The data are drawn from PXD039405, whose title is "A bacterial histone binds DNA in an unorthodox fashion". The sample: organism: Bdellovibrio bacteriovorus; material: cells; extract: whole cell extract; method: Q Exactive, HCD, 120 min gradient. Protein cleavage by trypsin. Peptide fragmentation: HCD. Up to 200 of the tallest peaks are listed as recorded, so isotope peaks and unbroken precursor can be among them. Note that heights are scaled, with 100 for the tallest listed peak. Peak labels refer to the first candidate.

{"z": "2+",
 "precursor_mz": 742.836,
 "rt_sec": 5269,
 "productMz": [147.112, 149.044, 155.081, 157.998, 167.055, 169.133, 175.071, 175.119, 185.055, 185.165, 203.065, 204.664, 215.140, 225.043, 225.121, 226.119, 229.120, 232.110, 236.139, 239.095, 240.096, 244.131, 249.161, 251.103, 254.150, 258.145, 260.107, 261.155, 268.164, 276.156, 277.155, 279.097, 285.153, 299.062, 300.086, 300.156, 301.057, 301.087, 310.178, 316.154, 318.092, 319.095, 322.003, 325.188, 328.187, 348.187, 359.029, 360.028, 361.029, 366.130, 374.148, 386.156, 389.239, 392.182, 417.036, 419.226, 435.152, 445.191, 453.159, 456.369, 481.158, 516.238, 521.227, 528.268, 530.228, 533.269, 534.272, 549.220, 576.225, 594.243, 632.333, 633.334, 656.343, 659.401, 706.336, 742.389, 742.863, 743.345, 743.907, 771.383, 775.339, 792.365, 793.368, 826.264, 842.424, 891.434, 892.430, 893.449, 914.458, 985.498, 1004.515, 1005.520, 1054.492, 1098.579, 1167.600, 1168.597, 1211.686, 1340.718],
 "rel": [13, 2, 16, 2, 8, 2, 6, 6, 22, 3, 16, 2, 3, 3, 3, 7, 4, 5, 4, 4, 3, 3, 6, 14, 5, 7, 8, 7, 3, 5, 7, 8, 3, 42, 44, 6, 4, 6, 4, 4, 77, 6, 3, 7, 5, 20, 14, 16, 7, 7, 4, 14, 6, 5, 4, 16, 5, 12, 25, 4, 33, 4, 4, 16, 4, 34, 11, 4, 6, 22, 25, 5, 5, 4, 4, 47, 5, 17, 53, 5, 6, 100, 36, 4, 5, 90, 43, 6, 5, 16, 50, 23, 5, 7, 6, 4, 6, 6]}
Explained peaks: 147.112 (y1+), 261.155 (y2+), 348.187 (y3+), 419.226 (y4+), 533.269 (y5+), 632.333 (y6+), 792.365 (y7+), 891.434 (y8+), 1004.515 (y9+), 203.065 (b2+), 318.092 (b3+), 481.158 (b4+), 594.243 (b5+), 244.131 (y2-NH3+), 516.238 (y5-NH3+), 775.339 (y7-NH3+), 185.055 (b2-H2O+), 300.086 (b3-H2O+), 576.225 (b5-H2O+), 175.071 (a2+), 453.159 (a4+), 232.110 (int(VC[Carbamidomethyl]-CO)), 249.161 (int(YL-CO)), 251.103 (int(DY-CO)), 260.107 (int(VC[Carbamidomethyl])), 277.155 (int(YL)), 279.097 (int(DY)), 285.153 (int(VNA)), 366.130 (int(SDY)), 374.148 (int(C[Carbamidomethyl]VN)), 392.182 (int(DYL)), 301.087 (b3-H2O+ M+1), 319.095 (b3+ M+1), 534.272 (y5+ M+1), 633.334 (y6+ M+1), 793.368 (y7+ M+1), 892.430 (y8+ M+1), 1005.520 (y9+ M+1)
Peptide call: DSDYLVC[Carbamidomethyl]VNASNK
Confidence: almost certain
Modifications: carbamidomethylation on C7 | Molecular formula: C61H97N17O24S | Monoisotopic mass: 1483.6613 Da | Protein match: Aminomethyltransferase (gcvT, Q6MQ03) | Location: 105-117 | Taxon: Bdellovibrio bacteriovorus | Precursor neutral mass: 1483.657 Da